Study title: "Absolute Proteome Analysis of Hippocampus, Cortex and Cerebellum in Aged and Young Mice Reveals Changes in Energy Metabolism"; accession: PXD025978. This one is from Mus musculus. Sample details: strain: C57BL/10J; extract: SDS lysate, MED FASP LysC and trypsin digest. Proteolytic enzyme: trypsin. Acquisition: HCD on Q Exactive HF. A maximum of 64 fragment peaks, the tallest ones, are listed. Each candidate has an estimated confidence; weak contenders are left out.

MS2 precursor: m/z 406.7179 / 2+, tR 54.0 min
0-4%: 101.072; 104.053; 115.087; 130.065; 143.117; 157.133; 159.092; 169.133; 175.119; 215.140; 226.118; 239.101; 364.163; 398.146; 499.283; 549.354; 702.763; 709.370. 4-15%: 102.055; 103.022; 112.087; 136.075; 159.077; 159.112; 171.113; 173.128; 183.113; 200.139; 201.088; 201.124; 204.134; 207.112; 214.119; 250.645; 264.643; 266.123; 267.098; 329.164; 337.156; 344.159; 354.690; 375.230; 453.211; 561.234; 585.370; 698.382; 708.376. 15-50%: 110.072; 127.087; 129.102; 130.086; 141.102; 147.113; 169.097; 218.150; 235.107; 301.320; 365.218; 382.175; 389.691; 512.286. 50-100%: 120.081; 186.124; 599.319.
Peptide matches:
* NVSFFAK (99%)
PTMs: none | Calculated monoisotopic mass: 811.4228 Da | Intensity explained: 62% | Cleavages seen: 6 of 6 | Protein match: Elongator complex protein 6 (Elp6, Q8BK75) | Organism: Mus musculus | Measured neutral mass: 811.421 Da | Residues whose order the peaks leave open: none
Explained peaks: immonium F 120.081; y(1)-H2O 129.102; y(1)-NH3 130.086; y(1) 147.113; a(2) 186.124; y(2)-H2O 200.139; y(2)-NH3 201.124; int(SF-CO) 207.112; b(2) 214.119; y(2) 218.150; int(SF) 235.107; int(SFF-H2O) 364.163; y(3) 365.218; int(SFF) 382.175; int(SFFA) 453.211; y(4) 512.286; y(5) 599.319; y(6) 698.382